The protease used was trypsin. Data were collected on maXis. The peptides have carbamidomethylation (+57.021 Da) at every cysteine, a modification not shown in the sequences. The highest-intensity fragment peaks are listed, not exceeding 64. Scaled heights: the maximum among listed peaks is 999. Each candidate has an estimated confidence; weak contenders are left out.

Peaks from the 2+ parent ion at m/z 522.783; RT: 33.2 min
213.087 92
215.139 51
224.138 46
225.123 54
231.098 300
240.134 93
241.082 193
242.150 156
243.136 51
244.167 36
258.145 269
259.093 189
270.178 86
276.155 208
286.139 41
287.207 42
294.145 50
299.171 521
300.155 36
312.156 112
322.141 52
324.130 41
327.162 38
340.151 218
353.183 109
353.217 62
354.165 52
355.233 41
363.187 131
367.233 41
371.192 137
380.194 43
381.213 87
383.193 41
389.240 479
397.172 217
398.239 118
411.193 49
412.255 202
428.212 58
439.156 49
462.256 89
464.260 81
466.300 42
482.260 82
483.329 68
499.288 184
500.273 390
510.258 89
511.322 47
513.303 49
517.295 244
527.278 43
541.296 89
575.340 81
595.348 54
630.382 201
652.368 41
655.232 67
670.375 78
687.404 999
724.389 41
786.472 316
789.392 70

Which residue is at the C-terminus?
K, that is, lysine.

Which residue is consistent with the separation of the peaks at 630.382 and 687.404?
Delta = 57.022; match: glycine (G) (residue mass 57.021).

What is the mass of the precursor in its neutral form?
With 1.00728 as the proton mass, (m/z − 1.00728) × 2 = 1043.551 Da.

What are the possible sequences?
EEVGLQLEK
Probability correct: 99%

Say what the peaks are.
687.404: y6
299.171: internal GLQ
389.240: y3
500.273: y4-NH3
786.472: y7
231.098: a2
258.145: y2-H2O
517.295: y4
340.151: b3-H2O
397.172: b4-H2O
276.155: y2
412.255: internal GLQL
630.382: y5
241.082: b2-H2O
259.093: b2
499.288: y4-H2O
242.150: internal LQ
371.192: internal QLE
398.239: internal VGLQ
353.183: internal QLE-H2O
510.258: b5-H2O
670.375: y6-NH3
225.123: internal LE-H2O
215.139: internal LE-CO
243.136: internal LE
355.233: internal LQL
286.139: internal EVG
Likely co-fragmented peptide: SEGHEDYGLLVSEK (3+), giving y3 363.187, y4 462.256, y5 575.340, b6 655.232